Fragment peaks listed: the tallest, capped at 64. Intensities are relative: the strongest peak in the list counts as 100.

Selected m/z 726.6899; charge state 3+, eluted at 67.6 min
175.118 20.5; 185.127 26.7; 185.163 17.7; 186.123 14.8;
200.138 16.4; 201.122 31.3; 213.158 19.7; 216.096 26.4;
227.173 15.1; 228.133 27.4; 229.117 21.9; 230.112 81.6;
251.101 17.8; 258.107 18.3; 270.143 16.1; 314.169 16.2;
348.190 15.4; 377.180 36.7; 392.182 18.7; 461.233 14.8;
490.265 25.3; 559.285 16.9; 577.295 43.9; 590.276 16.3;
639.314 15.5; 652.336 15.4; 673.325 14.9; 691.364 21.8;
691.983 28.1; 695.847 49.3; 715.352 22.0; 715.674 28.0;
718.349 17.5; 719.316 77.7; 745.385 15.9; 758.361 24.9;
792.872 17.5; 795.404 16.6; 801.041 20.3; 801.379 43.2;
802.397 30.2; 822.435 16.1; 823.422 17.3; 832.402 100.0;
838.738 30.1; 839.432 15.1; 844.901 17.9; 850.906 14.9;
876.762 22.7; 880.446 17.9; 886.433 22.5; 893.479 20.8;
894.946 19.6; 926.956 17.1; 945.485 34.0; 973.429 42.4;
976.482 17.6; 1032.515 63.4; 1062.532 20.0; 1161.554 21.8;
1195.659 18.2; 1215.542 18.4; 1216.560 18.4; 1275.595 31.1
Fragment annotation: int(LS) 201.122 | int(LL) 227.173 | b2 230.112 | int(FLS) 348.190 | b3 377.180 | y4 461.233 | b4 490.265 | b5-H2O 559.285 | b5 577.295 | y5 590.276 | y6 719.316 | b7-NH3 758.361 | y14-NH3²⁺ 792.872 | y14²⁺ 801.379 | y7 832.402 | y15²⁺ 844.901 | b8-NH3 886.433 | y8 945.485 | y9 1032.515 | y10 1161.554 | y11 1275.595
Candidate: TQFLSPTQNESLLEENAEK, 0.99
Mods: none
Error: -0.4 ppm
Intensity explained: 45%
Backbone bonds with an ion: 12 of 18
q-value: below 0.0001
Taxon: Homo sapiens
Observed mass: 2177.048 Da

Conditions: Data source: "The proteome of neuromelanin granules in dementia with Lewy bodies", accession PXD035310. The specimen is from Homo sapiens. Exploratory study of the proteome of neuromelanin granules and the surrounding substantia nigra tissue, isolated by laser microdissection from post-mortem brains of dementia with Lewy bodies cases and healthy controls. Global label-free data-dependent proteomics was validated by targeted parallel reaction monitoring. Enzyme used for proteolysis: trypsin. The instrument in this experiment was Orbitrap Fusion Lumos; ions were fragmented by HCD.